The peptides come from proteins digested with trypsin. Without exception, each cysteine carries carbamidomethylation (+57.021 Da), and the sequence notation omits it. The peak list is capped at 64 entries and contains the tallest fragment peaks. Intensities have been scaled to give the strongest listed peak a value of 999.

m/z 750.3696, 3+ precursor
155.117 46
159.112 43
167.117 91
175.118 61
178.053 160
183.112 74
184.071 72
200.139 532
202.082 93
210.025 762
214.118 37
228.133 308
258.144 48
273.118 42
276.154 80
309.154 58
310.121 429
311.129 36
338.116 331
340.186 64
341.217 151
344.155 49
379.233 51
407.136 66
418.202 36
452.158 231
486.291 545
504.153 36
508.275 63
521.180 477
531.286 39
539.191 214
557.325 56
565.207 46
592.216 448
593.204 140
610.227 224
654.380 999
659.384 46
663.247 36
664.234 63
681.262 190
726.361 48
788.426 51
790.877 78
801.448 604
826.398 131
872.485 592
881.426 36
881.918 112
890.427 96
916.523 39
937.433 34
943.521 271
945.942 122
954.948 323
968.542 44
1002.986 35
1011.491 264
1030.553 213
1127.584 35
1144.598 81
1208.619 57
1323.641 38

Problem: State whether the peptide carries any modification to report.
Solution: No, none.

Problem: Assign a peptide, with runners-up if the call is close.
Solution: NLIEQAEQDYEKEKLNER (prob. 0.99)

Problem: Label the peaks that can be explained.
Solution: 175.118 y1; 200.139 a2; 228.133 b2; 341.217 b3; 418.202 y3; 531.286 y4; 659.384 y5; 726.361 y11^2; 788.426 y6; 790.877 y12^2; 826.398 y13^2; 881.426 y14-H2O^2; 881.918 y14-NH3^2; 890.427 y14^2; 916.523 y7; 945.942 y15-H2O^2; 954.948 y15^2; 1002.986 y16-NH3^2; 1011.491 y16^2; 1208.619 y9; 1323.641 y10

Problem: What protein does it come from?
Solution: Chaperonin 60 subunit beta 1, chloroplastic (CPN60B1, P21240), residues 405 to 422; the same sequence is also encoded elsewhere (other genes: 3).

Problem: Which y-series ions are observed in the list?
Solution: y1, y3, y4, y5, y6, y7, y9, y10, y11, y12, y13, y14, y15 and y16.

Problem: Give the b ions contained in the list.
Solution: b2 and b3.